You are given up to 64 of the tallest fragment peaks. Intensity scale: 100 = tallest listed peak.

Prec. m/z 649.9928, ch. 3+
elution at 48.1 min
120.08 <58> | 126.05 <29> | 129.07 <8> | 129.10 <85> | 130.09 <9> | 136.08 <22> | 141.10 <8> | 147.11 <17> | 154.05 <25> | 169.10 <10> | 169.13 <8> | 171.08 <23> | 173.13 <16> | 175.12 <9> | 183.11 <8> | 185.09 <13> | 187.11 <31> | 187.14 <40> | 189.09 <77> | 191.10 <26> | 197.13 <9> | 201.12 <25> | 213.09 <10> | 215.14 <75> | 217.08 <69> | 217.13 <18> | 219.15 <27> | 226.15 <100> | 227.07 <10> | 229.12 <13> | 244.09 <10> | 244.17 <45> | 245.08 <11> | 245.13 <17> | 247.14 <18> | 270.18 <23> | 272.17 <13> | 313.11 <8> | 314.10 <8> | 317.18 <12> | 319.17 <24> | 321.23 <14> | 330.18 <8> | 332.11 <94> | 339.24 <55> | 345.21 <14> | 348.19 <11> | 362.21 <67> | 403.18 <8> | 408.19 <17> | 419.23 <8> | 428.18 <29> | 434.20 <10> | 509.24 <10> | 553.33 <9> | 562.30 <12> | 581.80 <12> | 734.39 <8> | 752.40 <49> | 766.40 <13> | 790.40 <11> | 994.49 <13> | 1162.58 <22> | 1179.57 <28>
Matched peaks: {"y1 +R": 175.12, "y3 +GS": 319.17, "y4 +D": 434.20, "y5 +K": 562.30, "y7 +LD": 790.40, "y9 +GF": 994.49, "y11 +PA": 1162.58, "y11++": 581.80, "b2 +LD": 229.12, "y2-NH3": 245.13, "a2": 201.12, "imm F": 120.08}
Peptide matches:
  LDKGGSIDPAGFLDKDGSR (fairly confident)
Mods: none
Elemental formula: C83H134N24O30
Theoretical neutral mass: 1946.9698 Da
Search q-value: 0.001
Neutral mass: 1946.957 Da

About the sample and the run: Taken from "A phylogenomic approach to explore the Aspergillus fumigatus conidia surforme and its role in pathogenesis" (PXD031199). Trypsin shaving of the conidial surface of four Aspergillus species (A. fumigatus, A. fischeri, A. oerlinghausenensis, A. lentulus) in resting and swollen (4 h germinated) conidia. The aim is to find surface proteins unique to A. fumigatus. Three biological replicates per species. Experimental condition: material: conidial surface peptides (trypsin shaving); medium: potato dextrose agar. Digest: trypsin. Recorded on Q Exactive HF.